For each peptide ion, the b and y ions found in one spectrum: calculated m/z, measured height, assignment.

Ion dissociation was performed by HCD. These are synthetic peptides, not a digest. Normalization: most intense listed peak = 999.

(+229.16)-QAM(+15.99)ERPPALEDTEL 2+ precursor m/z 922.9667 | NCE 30
(358.229,210) "b1"
(429.266,105) "b2"
(620.339,53) "b9++"
(684.861,158) "b10++"
(705.344,53) "b4"
(742.374,999) "b11++"
(792.898,158) "b12++"
(857.419,473) "b13++"
(861.445,105) "b5"
(984.488,263) "y9"
(1140.589,105) "y10"
(1269.632,53) "y11"
(1487.705,105) "y13"

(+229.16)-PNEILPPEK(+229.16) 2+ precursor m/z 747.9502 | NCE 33
(376.276,190) "y1"
(441.266,40) "b2"
(505.318,20) "y2"
(570.308,260) "b3"
(602.371,110) "y3"
(683.393,340) "b4"
(699.424,999) "y4"
(796.477,579) "b5"
(812.508,160) "y5"
(893.529,20) "b6"
(925.592,40) "y6"
(1119.625,20) "b8"

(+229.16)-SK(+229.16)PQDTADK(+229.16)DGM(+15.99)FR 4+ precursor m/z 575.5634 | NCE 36
(175.119,260) "y1"
(317.202,82) "b1"
(322.187,82) "y2"
(337.734,506) "b2++"
(386.260,27) "b3++"
(450.289,96) "b4++"
(499.768,260) "y6++"
(507.803,917) "b5++"
(526.244,260) "y4"
(553.661,123) "b9+++"
(558.327,110) "b6++"
(592.003,999) "b10+++"
(592.800,27) "y8++"
(593.845,68) "b7++"
(611.010,246) "b11+++"
(643.324,246) "y9++"
(651.359,506) "b8++"
(660.022,137) "b12+++"
(661.684,55) "y13+++"
(674.460,55) "b2"
(700.838,41) "y10++"
(709.045,164) "b13+++"
(813.393,137) "y12++"
(1014.598,14) "b5"
(1301.710,14) "b8"

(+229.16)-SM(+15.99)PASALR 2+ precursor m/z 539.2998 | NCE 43
(175.119,999) "y1"
(288.203,100) "y2"
(307.685,30) "y6++"
(317.202,310) "b1"
(359.240,100) "y3"
(446.272,50) "y4"
(464.238,180) "b2"
(517.309,30) "y5"
(614.362,380) "y6"
(632.328,20) "b4"
(719.360,60) "b5"
(790.397,60) "b6"

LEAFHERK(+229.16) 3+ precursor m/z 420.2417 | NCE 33
(243.134,80) "b2"
(266.692,30) "y2++"
(314.171,10) "b3"
(331.213,20) "y3++"
(376.276,40) "y1"
(399.743,80) "y4++"
(473.277,120) "y5++"
(508.796,999) "y6++"
(573.317,719) "y7++"

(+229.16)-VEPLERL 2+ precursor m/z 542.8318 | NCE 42
(132.102,110) "y1"
(288.203,260) "y2"
(329.239,400) "b1"
(417.246,50) "y3"
(458.281,999) "b2"
(477.285,80) "b6++"
(530.330,10) "y4"
(555.334,270) "b3"
(627.382,509) "y5"
(668.418,340) "b4"
(756.425,90) "y6"
(797.461,220) "b5"

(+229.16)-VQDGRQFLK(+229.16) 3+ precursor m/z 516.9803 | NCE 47
(329.239,400) "b1"
(376.276,999) "y1"
(393.227,80) "b5++"
(457.297,280) "b2"
(489.308,100) "y6++"
(572.324,480) "b3"
(629.346,120) "b4"
(636.428,210) "y3"
(764.487,70) "y4"
(785.447,30) "b5"

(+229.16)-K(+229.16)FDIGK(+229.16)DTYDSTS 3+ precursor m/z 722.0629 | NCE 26
(207.098,66) "y2"
(294.218,82) "b1++"
(367.752,49) "b2++"
(425.265,999) "b3++"
(481.807,82) "b4++"
(510.318,16) "b5++"
(587.428,16) "b1"
(673.268,33) "y6"
(688.947,49) "b6++"
(746.461,147) "b7++"
(796.984,16) "b8++"
(849.523,33) "b3"
(878.516,49) "b9++"
(936.030,82) "b10++"
(979.546,49) "b11++"
(1202.574,33) "y9"
(1315.658,115) "y10"

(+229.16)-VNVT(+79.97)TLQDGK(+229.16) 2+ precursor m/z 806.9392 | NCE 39
(329.239,460) "b1"
(376.276,350) "y1"
(433.297,999) "y2"
(443.282,529) "b2"
(542.350,170) "b3"
(548.324,170) "y3"
(676.383,150) "y4"
(789.467,110) "y5"
(890.514,110) "y6"

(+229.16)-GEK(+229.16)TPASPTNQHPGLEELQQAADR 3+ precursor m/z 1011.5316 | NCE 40
(175.119,290) "y1"
(287.192,40) "b1"
(361.183,30) "y3"
(416.234,80) "b2"
(432.220,40) "y4"
(437.774,80) "b4++"
(521.818,150) "b6++"
(560.279,60) "y5"
(565.335,240) "b7++"
(664.385,90) "b9++"
(688.337,60) "y6"
(721.406,260) "b10++"
(773.492,130) "b3"
(785.435,150) "b11++"
(801.421,120) "y7"
(853.965,60) "b12++"
(874.540,150) "b4"
(930.464,120) "y8"
(1042.630,100) "b6"
(1059.506,110) "y9"
(1129.662,210) "b7"
(1172.591,90) "y10"
(1229.612,200) "y11"
(1326.665,999) "y12"
(1441.805,60) "b10"
(1463.724,80) "y13"
(1569.864,50) "b11"

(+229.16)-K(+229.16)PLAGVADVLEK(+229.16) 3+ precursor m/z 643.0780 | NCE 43
(294.218,509) "b1++"
(342.744,130) "b2++"
(376.276,709) "y1"
(399.286,450) "b3++"
(434.805,460) "b4++"
(463.315,819) "b5++"
(505.318,480) "y2"
(512.850,270) "b6++"
(548.368,130) "b7++"
(587.428,420) "b1"
(605.882,999) "b8++"
(618.402,410) "y3"
(655.416,80) "b9++"
(684.481,20) "b2"
(711.958,20) "b10++"
(717.471,220) "y4"
(797.565,50) "b3"
(832.498,150) "y5"
(868.602,60) "b4"
(903.535,110) "y6"
(925.624,50) "b5"